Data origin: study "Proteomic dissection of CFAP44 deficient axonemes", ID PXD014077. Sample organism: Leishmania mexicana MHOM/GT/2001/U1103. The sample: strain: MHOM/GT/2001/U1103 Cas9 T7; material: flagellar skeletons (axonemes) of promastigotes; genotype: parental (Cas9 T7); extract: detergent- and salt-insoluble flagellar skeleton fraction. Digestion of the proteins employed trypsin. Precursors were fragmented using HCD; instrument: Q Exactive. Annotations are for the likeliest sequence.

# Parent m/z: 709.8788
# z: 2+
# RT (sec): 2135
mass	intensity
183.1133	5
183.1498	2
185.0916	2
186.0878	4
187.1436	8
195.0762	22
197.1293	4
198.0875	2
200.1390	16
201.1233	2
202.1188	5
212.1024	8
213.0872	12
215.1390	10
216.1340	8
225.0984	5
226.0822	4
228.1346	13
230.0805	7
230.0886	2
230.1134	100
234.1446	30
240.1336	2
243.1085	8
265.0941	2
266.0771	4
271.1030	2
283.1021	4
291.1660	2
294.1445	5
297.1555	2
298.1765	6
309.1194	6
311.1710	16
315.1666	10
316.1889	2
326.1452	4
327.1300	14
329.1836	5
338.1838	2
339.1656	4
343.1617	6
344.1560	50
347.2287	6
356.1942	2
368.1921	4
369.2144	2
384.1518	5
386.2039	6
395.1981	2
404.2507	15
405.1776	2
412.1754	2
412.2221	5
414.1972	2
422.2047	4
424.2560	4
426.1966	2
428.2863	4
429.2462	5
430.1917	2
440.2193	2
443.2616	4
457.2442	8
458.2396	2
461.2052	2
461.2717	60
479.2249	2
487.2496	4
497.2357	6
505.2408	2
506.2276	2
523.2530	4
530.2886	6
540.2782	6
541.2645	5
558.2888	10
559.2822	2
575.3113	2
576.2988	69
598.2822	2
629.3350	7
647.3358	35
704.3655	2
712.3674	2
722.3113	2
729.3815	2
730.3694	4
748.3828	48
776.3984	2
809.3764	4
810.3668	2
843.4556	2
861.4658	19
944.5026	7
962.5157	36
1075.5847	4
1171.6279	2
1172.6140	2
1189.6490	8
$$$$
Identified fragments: 234.1446 is y(2) +SK; 347.2287 is y(3) +L; 404.2507 is y(4) +G; 461.2717 is y(5) +G; 576.2988 is y(6) +N[Deamidated]; 647.3358 is y(7) +A; 748.3828 is y(8) +T; 861.4658 is y(9) +I; 962.5157 is y(10) +T; 1189.6490 is y(12) +NI; 230.1134 is b(2) +TQ; 344.1560 is b(3) +N; 457.2442 is b(4) +I; 558.2888 is b(5) +T; 843.4556 is b(8) +ITA; 216.1340 is y(2)-H2O; 443.2616 is y(5)-H2O; 315.1666 is y(7)-H2O++; 730.3694 is y(8)-H2O; 944.5026 is y(10)-H2O; 1171.6279 is y(12)-H2O; 1172.6140 is y(12)-NH3; 212.1024 is b(2)-H2O; 213.0872 is b(2)-NH3; 326.1452 is b(3)-H2O; 327.1300 is b(3)-NH3; 540.2782 is b(5)-H2O; 541.2645 is b(5)-NH3; 202.1188 is a(2); 429.2462 is a(4); 183.1133 is int. LS-H2O; 187.1436 is int. IT-CO; 197.1293 is int. IT-H2O; 200.1390 is int. NI-CO; 201.1233 is int. LS; 215.1390 is int. IT; 228.1346 is int. NI; 243.1085 is int. QN; 298.1765 is int. TIT-H2O; 311.1710 is int. NIT-H2O; 316.1889 is int. TIT; 329.1836 is int. NIT; 343.1617 is int. N[Deamidated]GGL; 356.1942 is int. QNI
Candidates: {"TQNITITAN[Deamidated]GGLSK": "99%"}
Modifications: deamidation on N9 | Chemical formula: C59H103N17O23 | Calculated monoisotopic mass: 1417.7413 Da | Precursor error: +1.2 ppm | Share of listed intensity explained: 78% | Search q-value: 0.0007 | Residues the ladder does not order: T1-Q2, S13-K14